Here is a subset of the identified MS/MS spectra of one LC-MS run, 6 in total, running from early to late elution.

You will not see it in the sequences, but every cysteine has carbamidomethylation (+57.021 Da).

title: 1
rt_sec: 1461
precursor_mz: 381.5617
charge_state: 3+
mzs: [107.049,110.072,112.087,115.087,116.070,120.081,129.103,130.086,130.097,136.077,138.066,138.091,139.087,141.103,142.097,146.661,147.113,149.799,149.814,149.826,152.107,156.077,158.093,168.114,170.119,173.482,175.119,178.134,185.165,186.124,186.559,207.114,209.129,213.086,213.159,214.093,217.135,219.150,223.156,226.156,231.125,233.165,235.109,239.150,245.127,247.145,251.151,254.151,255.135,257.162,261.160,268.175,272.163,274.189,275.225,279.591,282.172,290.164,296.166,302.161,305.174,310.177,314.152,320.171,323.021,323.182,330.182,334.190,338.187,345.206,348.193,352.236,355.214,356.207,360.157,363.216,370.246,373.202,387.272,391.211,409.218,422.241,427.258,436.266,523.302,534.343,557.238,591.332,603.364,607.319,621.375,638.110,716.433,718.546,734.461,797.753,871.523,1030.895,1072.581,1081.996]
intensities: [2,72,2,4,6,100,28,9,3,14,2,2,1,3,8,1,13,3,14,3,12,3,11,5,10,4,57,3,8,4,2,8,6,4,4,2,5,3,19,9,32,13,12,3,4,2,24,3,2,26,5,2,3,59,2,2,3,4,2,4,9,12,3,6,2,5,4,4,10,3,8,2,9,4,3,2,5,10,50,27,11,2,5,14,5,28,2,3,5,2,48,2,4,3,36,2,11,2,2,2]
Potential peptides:
  GK[+86.0368]HLSFIVR (confidence 85%)
Elemental formula: C53H87N15O13
Cleavages seen: 7 of 8
Annotation: 120.081 is imm. F; 110.072 is imm. H; 274.189 is y2; 175.119 is y1; 387.272 is y3; 621.375 is y5; 734.461 is y6; 534.343 is y4; 391.211 is b3-H2O; 257.162 is y2-NH3; 251.151 is internal HL; 223.156 is internal HL-CO; 436.266 is y7(2+); 233.165 is internal FI-CO; 235.109 is internal SF; 158.093 is y1-NH3; 409.218 is b3; 871.523 is y7; 338.187 is internal HLS; 305.174 is b5(2+); 207.114 is internal SF-CO; 348.193 is internal LSF; 185.165 is internal IV-CO; 427.258 is y7-H2O(2+); 370.246 is y3-NH3; 603.364 is y5-H2O; 261.160 is internal FI; 213.159 is internal IV; 330.182 is internal LSF-H2O; 591.332 is b5-H2O; 254.151 is b2-H2O; 272.163 is b2; 296.166 is b5-H2O(2+); 255.135 is b2-NH3; 112.087 is imm. R-NH3

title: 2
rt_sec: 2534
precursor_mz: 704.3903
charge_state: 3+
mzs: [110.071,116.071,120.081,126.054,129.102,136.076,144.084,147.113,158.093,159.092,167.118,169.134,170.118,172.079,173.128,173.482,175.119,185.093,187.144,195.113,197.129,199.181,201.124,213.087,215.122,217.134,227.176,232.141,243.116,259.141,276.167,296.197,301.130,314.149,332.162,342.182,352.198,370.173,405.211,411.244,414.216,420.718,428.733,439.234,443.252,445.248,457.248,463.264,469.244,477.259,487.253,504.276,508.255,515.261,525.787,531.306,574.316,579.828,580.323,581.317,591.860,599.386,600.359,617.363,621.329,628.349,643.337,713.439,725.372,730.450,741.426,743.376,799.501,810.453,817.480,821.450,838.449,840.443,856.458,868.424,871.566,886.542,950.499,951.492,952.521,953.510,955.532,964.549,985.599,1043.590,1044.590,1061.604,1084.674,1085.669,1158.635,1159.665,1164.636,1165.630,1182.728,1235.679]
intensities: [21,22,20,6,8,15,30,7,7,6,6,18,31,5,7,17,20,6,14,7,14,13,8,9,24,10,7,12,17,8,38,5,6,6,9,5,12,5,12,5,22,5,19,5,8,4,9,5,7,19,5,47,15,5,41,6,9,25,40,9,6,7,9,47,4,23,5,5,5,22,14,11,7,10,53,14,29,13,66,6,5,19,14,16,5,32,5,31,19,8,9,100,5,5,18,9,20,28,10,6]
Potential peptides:
  IYHK[+86.0368]LDPPPFSLIVETR (confidence 90%)
Elemental formula: C100H155N23O27
Cleavages seen: 14 of 16
Annotation: 1061.604 is y9; 856.458 is b6; 817.480 is y7; 617.363 is y5; 504.276 is y4; 525.787 is b8(2+); 276.167 is y2; 953.510 is b7; 964.549 is y8; 838.449 is b6-H2O; 579.828 is y10(2+); 628.349 is b4; 730.450 is y6; 414.216 is b3; 110.071 is imm. H; 175.119 is y1; 120.081 is imm. F; 477.259 is b7(2+); 428.733 is b6(2+); 136.076 is imm. Y; 741.426 is b5; 199.181 is internal LI-CO; 405.211 is y3; 352.198 is internal HK[+86.0368]; 213.087 is internal DP; 574.316 is b9(2+); 1044.590 is y9-H2O+i; 332.162 is internal PFS; 1043.590 is y9-H2O; 201.124 is internal SL; 259.141 is b2-H2O; 443.252 is internal K[+86.0368]LD; 195.113 is internal PP; 158.093 is y1-NH3; 173.128 is internal SL-CO; 227.176 is internal LI; 185.093 is internal DP-CO; 167.118 is internal PP-CO; 531.306 is y9(2+); 314.149 is internal PFS-H2O; 301.130 is internal YH; 439.234 is internal PPPF; 342.182 is internal PPF; 487.253 is y4-NH3; 515.261 is internal YHK[+86.0368]; 713.439 is a5; 445.248 is internal PFSL

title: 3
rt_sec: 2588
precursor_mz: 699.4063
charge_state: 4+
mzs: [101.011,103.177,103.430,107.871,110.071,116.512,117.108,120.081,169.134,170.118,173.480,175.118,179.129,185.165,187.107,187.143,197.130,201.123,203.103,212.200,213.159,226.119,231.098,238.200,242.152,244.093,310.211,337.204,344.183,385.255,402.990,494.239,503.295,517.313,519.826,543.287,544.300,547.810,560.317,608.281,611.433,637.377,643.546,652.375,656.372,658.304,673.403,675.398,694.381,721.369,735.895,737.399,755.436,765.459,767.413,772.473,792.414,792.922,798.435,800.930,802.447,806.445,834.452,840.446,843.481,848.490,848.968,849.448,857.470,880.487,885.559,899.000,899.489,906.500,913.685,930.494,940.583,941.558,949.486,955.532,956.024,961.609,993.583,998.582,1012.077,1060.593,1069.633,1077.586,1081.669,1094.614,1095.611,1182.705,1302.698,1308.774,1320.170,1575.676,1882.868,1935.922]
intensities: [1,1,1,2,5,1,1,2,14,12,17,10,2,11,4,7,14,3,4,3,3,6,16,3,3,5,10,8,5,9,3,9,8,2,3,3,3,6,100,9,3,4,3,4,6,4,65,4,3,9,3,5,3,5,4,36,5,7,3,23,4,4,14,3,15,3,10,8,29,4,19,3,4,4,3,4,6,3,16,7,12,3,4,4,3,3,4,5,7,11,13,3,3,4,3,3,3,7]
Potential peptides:
  NELHNLLDKPQLQGIPVLVLGNK[+86.0368]R (confidence 90%)
Elemental formula: C125H212N36O36
Cleavages seen: 16 of 23
Annotation: 560.317 is y4; 673.403 is y5; 772.473 is y6; 857.470 is b15(2+); 800.930 is b14(2+); 885.559 is y7; 949.486 is b8; 197.130 is internal PV; 169.134 is internal PV-CO; 834.452 is b7; 185.165 is internal VL-CO; 175.118 is y1; 848.968 is b15-NH3(2+); 310.211 is internal IPV; 494.239 is b4; 608.281 is b5; 721.369 is b6; 503.295 is y3; 337.204 is y5(2+); 955.532 is b17(2+); 792.922 is b14-NH3(2+)+i; 1081.669 is y9; 226.119 is internal PQ; 656.372 is y5-NH3; 792.414 is b14-NH3(2+); 110.071 is imm. H; 1077.586 is b9; 244.093 is b2; 1012.077 is b18(2+); 543.287 is y4-NH3; 755.436 is y6-NH3; 213.159 is internal VL; 1302.698 is b11; 242.152 is internal QL

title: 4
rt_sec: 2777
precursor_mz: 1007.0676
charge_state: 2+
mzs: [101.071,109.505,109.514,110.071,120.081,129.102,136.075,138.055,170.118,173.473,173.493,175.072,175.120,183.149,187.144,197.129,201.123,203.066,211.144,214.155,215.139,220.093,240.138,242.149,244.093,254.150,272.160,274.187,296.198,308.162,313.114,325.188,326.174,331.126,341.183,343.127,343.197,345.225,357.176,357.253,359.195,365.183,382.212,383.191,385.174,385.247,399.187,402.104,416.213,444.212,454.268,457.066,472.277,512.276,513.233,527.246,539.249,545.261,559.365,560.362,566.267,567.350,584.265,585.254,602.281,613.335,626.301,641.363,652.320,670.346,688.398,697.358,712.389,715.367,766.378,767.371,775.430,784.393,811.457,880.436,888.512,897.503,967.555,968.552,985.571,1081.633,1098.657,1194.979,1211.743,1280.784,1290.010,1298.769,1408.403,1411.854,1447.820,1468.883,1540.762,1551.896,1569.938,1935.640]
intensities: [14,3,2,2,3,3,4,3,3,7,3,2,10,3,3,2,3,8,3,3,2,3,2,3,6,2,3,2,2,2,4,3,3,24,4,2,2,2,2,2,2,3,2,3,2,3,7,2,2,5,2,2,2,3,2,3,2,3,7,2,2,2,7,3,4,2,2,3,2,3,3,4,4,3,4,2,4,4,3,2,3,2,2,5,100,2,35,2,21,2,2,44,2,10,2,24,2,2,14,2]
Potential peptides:
  SDQLTGLSLLPLSEK[+86.0368]AVR (confidence 90%)
Elemental formula: C88H153N23O30
Cleavages seen: 16 of 17
Annotation: 985.571 is y8; 1298.769 is y11; 1098.657 is y9; 331.126 is b3; 1468.883 is y13; 1211.743 is y10; 1569.938 is y14; 101.071 is imm. Q; 175.120 is y1; 1411.854 is y12; 203.066 is b2; 559.365 is y4; 584.265 is b6-H2O; 244.093 is internal DQ; 968.552 is y8-NH3; 444.212 is b4; 784.393 is b8-H2O; 775.430 is y6; 712.389 is internal PLSEK[+86.0368]A; 602.281 is b6; 697.358 is b7-H2O; 313.114 is b3-H2O; 325.188 is internal QLT-H2O; 527.246 is b5-H2O; 715.367 is b7; 242.149 is internal QL; 545.261 is b5; 385.247 is internal K[+86.0368]AV; 187.144 is internal LT-CO; 214.155 is internal QL-CO; 688.398 is y5; 272.160 is internal LTG; 585.254 is b6-NH3; 201.123 is internal LS; 888.512 is y7; 183.149 is internal LP-CO; 211.144 is internal LP; 359.195 is internal TGLS; 416.213 is a4; 343.197 is internal QLT; 345.225 is y3; 357.176 is internal DQL; 274.187 is y2; 215.139 is internal LT; 254.150 is internal LTG-H2O; 967.555 is y8-H2O; 197.129 is internal LT-H2O; 175.072 is a2; 1081.633 is y9-NH3; 1551.896 is y14-H2O

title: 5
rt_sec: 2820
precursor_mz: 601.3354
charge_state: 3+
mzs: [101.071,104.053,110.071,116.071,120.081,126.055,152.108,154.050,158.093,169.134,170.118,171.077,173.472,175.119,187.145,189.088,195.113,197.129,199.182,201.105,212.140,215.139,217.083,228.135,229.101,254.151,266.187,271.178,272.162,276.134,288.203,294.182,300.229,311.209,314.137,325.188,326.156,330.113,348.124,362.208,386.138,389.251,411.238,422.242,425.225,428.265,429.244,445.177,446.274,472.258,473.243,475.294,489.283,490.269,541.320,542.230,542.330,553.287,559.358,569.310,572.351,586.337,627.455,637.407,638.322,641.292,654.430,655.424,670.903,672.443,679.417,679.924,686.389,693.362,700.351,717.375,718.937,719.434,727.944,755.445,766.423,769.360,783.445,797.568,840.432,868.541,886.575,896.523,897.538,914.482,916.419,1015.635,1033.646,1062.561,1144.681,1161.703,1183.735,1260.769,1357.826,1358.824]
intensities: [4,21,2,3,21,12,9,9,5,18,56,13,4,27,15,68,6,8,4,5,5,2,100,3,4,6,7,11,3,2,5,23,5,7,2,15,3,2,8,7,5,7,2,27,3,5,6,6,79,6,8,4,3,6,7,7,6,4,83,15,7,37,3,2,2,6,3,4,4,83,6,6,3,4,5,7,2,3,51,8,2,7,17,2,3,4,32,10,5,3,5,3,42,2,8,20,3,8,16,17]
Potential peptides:
  SEMPPVQFK[+86.0368]LLGTLR (confidence 90%)
Elemental formula: C82H136N20O23S
Cleavages seen: 13 of 14
Annotation: 217.083 is b2; 559.358 is y5; 672.443 is y6; 446.274 is y4; 189.088 is a2; 727.944 is y12(2+); 1033.646 is y8; 886.575 is y7; 422.242 is internal PPVQ; 175.119 is y1; 294.182 is internal PPV; 120.081 is imm. F; 104.053 is imm. M; 1161.703 is y9; 169.134 is internal PV-CO; 783.445 is internal PPVQFK[+86.0368]; 1358.824 is y11+i; 1357.826 is y11; 569.310 is internal PPVQF; 325.188 is internal PVQ; 187.145 is internal TL-CO; 271.178 is y2-NH3; 348.124 is b3; 1260.769 is y10; 197.129 is internal PV; 1144.681 is y9-NH3; 389.251 is y3; 542.230 is b5; 769.360 is b7; 362.208 is internal FK[+86.0368]; 572.351 is y9-H2O(2+); 542.330 is y5-NH3; 195.113 is internal PP; 445.177 is b4; 679.924 is y11(2+)+i; 490.269 is internal QFK[+86.0368]; 429.244 is y4-NH3; 254.151 is internal LGT-H2O; 472.258 is internal PVQF; 679.417 is y11(2+); 288.203 is y2; 916.419 is b8; 158.093 is y1-NH3; 201.105 is internal MP-CO; 428.265 is y4-H2O; 101.071 is imm. Q; 475.294 is internal FK[+86.0368]L; 670.903 is y11-NH3(2+); 229.101 is internal MP; 272.162 is internal LGT; 228.135 is internal VQ; 1015.635 is y8-H2O; 686.389 is internal PVQFK[+86.0368]; 719.434 is y12-NH3(2+); 425.225 is internal MPPV; 326.156 is internal MPP; 654.430 is y6-H2O; 330.113 is b3-H2O; 215.139 is internal TL; 718.937 is y12-H2O(2+); 276.134 is internal QF

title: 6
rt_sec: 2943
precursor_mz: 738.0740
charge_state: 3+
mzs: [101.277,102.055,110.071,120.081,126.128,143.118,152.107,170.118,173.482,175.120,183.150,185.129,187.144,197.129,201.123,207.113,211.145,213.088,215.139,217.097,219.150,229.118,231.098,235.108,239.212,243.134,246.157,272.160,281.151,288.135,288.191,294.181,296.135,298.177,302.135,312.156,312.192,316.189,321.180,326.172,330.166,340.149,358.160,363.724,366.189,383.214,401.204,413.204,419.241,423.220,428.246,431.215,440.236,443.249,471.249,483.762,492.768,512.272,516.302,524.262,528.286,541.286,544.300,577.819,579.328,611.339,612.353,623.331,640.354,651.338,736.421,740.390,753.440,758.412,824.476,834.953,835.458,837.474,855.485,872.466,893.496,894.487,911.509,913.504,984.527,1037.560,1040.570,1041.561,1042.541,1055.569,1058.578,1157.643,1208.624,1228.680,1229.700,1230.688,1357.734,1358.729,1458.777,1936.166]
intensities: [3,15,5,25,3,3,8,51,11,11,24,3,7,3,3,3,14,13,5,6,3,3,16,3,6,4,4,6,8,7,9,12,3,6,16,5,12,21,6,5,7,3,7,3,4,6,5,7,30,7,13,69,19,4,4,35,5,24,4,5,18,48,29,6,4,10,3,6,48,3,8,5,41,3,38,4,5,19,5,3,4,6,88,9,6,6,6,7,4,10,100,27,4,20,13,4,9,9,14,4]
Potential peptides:
  TK[+86.0368]DLPITEAVFSALVTGHAR (confidence 85%)
Elemental formula: C99H162N26O31
Cleavages seen: 18 of 19
Annotation: 1058.578 is y10; 911.509 is y9; 431.215 is b3; 541.286 is y5; 640.354 is y6; 753.440 is y7; 824.476 is y8; 483.762 is b8-H2O(2+); 419.241 is b7-H2O(2+); 544.300 is b4; 1157.643 is y11; 120.081 is imm. F; 183.150 is internal LP-CO; 512.272 is internal PITEA; 316.189 is b2; 1228.680 is y12; 440.236 is y4; 837.474 is b7-H2O; 528.286 is b9(2+); 302.135 is internal TEA; 231.098 is internal TE; 102.055 is imm. E; 211.145 is internal LP; 1458.777 is y14; 428.246 is b7(2+); 213.088 is internal TE-H2O; 294.181 is internal PIT-H2O; 312.192 is internal PIT; 175.120 is y1; 611.339 is internal PITEAV; 1055.569 is b9; 288.191 is a2; 1358.729 is y13+i; 1357.734 is y13; 736.421 is b6-H2O; 187.144 is internal IT-CO; 330.166 is internal K[+86.0368]D; 413.204 is b3-H2O; 272.160 is internal SAL; 298.177 is b2-H2O; 984.527 is b8; 577.819 is b10(2+); 894.487 is y9-NH3; 321.180 is b5(2+); 217.097 is internal FS-H2O; 383.214 is y3; 1037.560 is b9-H2O; 1040.570 is y10-H2O; 401.204 is internal TEAV; 492.768 is b8(2+); 524.262 is y5-NH3; 110.071 is imm. H; 855.485 is b7; 326.172 is internal DLP; 835.458 is y16(2+)+i; 215.139 is internal IT; 246.157 is y2; 516.302 is a4; 366.189 is y3-NH3; 579.328 is y11(2+); 834.953 is y16(2+); 893.496 is y9-H2O; 443.249 is internal K[+86.0368]DL; 207.113 is internal FS-CO; 201.123 is internal VT; 185.129 is internal AL; 235.108 is internal FS; 197.129 is internal IT-H2O; 296.135 is internal TGH; 229.118 is internal DL

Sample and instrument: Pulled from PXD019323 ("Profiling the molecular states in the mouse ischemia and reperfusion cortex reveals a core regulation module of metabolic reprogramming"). The specimen is from Mus musculus. enzyme=trypsin. The peptide ions were fragmented by HCD; the mass spectrometer was Q Exactive Plus.